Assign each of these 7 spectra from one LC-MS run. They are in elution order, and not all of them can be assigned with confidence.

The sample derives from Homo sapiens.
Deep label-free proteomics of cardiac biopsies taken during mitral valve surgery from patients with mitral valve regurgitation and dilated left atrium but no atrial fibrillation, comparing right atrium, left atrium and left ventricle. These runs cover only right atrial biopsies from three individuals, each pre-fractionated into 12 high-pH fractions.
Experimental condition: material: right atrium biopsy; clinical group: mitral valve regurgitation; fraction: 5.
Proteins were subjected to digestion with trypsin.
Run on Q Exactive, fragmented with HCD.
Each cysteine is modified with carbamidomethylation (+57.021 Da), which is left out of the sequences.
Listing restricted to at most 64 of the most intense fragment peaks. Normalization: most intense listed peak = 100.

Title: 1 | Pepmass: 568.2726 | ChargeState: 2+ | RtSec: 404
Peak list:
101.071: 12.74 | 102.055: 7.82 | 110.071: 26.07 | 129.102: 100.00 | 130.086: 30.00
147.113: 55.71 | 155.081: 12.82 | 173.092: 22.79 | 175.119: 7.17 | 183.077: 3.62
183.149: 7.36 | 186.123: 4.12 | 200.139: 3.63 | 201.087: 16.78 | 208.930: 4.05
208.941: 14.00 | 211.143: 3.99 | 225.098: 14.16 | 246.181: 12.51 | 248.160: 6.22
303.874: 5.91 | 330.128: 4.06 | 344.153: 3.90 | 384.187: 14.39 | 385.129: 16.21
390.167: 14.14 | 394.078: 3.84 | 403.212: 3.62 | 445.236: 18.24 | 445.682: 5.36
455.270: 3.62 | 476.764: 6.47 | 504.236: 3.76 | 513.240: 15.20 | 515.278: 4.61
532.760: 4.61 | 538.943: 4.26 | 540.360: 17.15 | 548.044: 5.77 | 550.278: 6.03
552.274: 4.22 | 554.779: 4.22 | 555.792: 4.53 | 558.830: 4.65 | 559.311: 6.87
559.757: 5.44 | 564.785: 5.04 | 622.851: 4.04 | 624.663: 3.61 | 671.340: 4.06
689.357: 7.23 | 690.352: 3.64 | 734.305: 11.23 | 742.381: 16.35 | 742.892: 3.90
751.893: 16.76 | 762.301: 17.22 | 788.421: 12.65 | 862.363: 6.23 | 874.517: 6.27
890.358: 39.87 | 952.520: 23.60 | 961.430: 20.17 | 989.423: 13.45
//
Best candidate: no confident match

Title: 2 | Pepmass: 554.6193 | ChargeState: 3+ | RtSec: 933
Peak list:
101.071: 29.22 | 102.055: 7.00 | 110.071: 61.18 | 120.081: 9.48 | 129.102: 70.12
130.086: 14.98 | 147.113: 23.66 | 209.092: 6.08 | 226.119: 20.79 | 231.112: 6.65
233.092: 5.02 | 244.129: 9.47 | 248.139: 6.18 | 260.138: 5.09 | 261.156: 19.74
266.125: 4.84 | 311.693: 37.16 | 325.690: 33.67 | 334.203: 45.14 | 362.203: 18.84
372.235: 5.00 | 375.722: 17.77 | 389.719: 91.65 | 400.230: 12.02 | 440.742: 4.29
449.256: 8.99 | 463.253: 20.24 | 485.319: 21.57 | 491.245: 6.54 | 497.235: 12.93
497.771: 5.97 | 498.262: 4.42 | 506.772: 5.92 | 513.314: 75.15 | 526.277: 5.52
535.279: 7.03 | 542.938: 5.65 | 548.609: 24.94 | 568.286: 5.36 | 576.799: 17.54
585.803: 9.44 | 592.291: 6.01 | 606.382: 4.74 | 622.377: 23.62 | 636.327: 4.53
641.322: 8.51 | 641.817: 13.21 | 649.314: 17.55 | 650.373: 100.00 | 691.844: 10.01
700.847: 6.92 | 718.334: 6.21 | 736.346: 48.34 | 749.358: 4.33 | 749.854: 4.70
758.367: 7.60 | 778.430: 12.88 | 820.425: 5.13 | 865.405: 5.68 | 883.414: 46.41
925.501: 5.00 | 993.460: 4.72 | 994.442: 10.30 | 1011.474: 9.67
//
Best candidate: not identified

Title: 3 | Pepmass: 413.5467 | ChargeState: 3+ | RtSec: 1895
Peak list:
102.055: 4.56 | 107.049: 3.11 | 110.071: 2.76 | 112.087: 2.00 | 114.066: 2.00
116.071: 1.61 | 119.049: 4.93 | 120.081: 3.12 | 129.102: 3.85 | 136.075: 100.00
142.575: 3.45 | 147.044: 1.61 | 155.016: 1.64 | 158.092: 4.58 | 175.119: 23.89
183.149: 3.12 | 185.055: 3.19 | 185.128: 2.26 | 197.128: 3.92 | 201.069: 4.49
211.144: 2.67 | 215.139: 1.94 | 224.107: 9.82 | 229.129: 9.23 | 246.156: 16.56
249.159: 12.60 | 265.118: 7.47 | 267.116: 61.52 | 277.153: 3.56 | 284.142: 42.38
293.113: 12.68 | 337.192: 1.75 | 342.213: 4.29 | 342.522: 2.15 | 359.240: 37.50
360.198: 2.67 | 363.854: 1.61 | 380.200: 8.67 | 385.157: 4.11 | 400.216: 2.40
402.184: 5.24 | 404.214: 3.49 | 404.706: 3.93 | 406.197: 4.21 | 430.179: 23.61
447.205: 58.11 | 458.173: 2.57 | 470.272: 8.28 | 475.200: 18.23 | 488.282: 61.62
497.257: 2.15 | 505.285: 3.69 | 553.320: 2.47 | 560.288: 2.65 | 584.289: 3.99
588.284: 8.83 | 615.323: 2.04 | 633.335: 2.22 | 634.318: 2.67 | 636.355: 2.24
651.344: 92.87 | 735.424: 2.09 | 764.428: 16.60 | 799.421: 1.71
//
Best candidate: unassigned

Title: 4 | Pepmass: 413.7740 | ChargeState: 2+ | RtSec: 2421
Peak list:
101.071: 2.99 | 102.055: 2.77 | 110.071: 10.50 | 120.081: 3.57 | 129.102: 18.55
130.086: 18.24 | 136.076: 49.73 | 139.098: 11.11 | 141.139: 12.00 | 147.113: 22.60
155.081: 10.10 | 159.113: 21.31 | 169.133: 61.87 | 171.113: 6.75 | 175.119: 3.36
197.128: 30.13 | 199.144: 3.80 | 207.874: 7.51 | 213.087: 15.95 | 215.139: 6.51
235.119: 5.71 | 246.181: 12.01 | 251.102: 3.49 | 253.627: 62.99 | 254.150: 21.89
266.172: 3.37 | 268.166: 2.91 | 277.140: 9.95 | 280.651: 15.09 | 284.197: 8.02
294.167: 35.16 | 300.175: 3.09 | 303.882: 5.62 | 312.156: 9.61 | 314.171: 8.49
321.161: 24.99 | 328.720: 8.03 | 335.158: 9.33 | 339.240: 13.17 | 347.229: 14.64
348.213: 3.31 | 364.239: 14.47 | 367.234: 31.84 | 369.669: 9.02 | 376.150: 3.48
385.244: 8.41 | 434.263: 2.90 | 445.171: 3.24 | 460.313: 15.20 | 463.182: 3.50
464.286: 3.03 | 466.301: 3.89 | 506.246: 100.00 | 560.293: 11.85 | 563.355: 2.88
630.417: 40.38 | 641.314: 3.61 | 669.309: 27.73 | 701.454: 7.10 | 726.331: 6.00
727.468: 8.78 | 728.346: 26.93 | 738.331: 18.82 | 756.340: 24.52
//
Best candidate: no confident match

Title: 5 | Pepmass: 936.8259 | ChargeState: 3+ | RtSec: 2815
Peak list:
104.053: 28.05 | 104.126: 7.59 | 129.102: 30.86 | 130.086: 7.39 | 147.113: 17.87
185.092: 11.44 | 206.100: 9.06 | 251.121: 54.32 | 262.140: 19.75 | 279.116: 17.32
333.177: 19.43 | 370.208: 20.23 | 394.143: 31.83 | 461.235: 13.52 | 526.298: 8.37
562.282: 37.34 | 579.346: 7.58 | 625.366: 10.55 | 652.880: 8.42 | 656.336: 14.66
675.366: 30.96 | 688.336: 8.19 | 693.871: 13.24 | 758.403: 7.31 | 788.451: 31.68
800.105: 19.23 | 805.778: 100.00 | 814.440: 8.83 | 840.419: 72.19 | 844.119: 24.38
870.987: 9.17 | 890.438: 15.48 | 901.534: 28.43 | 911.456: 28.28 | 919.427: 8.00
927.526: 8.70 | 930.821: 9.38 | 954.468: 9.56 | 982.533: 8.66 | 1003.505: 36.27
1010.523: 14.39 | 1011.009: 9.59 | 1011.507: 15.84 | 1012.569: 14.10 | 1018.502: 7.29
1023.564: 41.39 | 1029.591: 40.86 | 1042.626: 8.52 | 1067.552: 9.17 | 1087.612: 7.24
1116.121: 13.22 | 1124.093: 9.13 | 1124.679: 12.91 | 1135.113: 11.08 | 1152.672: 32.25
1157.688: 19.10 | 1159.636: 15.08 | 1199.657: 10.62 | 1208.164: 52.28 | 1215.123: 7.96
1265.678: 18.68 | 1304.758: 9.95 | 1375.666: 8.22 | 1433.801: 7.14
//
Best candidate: unassigned

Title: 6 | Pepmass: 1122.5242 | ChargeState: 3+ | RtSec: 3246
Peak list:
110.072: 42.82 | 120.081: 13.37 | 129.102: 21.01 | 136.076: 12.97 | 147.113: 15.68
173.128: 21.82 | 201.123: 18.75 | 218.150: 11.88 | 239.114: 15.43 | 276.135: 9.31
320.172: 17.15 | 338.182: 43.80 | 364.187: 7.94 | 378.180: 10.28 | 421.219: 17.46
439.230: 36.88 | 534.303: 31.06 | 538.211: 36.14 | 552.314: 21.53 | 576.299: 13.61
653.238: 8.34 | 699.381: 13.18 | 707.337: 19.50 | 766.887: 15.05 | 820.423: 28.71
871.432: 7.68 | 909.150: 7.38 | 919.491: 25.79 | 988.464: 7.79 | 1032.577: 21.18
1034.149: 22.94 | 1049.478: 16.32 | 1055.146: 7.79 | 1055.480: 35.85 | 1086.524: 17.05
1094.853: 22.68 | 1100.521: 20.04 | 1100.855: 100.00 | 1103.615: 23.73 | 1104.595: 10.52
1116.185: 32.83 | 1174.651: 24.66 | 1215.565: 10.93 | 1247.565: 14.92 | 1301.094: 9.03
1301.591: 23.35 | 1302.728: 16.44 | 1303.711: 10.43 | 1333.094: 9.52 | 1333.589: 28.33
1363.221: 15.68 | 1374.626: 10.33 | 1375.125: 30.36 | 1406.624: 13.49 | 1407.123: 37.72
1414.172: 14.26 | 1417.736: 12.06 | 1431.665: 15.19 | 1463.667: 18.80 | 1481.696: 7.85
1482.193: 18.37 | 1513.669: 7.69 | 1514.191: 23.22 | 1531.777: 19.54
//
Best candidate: not identified

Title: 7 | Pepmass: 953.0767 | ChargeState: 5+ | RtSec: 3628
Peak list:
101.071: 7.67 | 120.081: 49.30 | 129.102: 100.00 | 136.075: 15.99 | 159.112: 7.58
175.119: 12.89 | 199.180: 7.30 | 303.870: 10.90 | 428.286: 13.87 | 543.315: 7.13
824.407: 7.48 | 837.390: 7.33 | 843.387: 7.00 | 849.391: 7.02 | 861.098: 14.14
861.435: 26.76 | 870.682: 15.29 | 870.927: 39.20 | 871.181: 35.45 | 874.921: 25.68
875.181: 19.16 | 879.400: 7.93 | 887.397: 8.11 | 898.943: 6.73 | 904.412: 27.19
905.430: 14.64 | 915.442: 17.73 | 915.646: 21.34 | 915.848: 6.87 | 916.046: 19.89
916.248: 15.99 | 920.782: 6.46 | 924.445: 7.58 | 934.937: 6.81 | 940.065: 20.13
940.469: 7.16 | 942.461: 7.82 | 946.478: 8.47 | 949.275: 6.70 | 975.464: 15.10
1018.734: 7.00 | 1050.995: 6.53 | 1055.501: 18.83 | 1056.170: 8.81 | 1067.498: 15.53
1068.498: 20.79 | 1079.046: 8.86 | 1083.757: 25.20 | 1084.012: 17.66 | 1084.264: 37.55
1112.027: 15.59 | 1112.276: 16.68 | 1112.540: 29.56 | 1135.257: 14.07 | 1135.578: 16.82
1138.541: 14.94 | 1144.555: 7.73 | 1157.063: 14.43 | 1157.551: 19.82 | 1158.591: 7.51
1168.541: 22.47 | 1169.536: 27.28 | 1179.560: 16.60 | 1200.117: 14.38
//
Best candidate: no reliable match